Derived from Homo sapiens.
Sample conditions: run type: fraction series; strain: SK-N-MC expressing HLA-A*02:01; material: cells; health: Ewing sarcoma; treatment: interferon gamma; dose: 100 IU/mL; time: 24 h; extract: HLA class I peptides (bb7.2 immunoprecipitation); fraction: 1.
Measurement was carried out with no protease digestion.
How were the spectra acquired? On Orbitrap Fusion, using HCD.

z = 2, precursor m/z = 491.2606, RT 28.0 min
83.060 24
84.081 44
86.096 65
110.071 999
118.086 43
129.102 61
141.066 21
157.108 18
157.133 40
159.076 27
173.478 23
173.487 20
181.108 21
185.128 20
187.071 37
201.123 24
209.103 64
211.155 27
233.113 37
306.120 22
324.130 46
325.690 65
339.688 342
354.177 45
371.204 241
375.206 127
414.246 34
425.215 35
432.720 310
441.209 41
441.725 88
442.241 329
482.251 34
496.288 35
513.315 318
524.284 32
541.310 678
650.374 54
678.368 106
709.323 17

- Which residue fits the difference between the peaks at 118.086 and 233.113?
  Difference 115.027, in line with aspartate (D) (residue mass 115.027).

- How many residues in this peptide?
  A total of 9 residues.

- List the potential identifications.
  RVDAVHADV
Conf.: near certain, 99%

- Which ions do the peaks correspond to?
  110.071,Imm-H
541.310,b5
339.688,b6++
442.241,b4
513.315,a5
432.720,b8++
371.204,b3
375.206,b7++
678.368,b6
209.103,int HA
650.374,a6
324.130,int HAD
354.177,b3-NH3
118.086,y1
441.209,y4
233.113,y2
187.071,int DA
425.215,b4-NH3
482.251,prec-H2O++
414.246,a4
524.284,b5-NH3
159.076,int DA-CO
181.108,int HA-CO

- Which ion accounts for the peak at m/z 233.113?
  Identity of m/z 233.113: y2 - the last 2 residues (DV), charge 1+.